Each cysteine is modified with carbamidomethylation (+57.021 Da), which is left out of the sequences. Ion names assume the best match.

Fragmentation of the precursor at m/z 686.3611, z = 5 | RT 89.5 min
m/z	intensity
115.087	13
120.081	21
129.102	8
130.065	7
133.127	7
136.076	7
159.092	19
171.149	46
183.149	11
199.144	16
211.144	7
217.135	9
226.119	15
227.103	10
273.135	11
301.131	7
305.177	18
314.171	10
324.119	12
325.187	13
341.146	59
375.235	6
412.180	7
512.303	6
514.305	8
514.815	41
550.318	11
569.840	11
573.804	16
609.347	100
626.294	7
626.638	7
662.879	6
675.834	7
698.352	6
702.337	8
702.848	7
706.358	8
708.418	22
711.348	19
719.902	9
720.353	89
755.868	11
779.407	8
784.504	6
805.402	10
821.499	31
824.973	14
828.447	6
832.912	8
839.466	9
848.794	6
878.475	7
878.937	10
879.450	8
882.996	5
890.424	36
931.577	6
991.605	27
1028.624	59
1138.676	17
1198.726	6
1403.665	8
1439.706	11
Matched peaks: 375.235 y3 +SLR | 609.347 y5 +PH | 305.177 y5^2+ | 708.418 y6 +V | 821.499 y7 +L | 991.605 y9 +GI | 1138.676 y10 +F | 569.840 y10^2+ | 662.879 y11^2+ +W | 719.902 y12^2+ +N | 824.973 y14^2+ +PL | 550.318 y14^3+ | 839.466 b8 | 1439.706 b14 | 720.353 b14^2+ | 832.912 b16^2+ +PQ | 890.424 b17^2+ +D | 675.834 b13-H2O^2+ | 711.348 b14-H2O^2+ | 183.149 PL-CO internal | 211.144 PL internal | 226.119 PQ internal | 227.103 PE internal | 273.135 NW-CO internal | 301.131 NW internal | 325.187 PLN internal | 341.146 PQD internal | 412.180 APQD internal | 120.081 imm F | 159.092 imm W
Matches: {"KGPTKTPEPESSEAPQDPLNWFGILVPHSLR": 0.90}
PTMs: none
Molecular formula: C155H239N41O47
Precursor error: +3.5 ppm
Intensity explained: 61%
Bond coverage: 12 of 30
Protein: Vacuolar ATPase assembly protein VMA22 (VMA22, Q96NT0)
Observed mass: 3426.769 Da
Order not shown by the fragments: K1-E8, P9-A14, P15-Q16, P18-L19, G23-I24, P27-H28, S29-R31

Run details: This sample is of Homo sapiens origin. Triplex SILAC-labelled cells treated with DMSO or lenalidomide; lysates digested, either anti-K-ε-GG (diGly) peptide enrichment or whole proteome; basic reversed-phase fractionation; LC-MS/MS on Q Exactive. Sample conditions: extract: whole proteome; method: triplex SILAC (light/medium/heavy), basic reversed-phase fractionation, Q Exactive; silac mix: light DMSO, medium lenalidomide 1 uM, heavy lenalidomide 10 uM; fraction: 09. The proteins underwent trypsin digestion. The spectra were recorded with HCD fragmentation.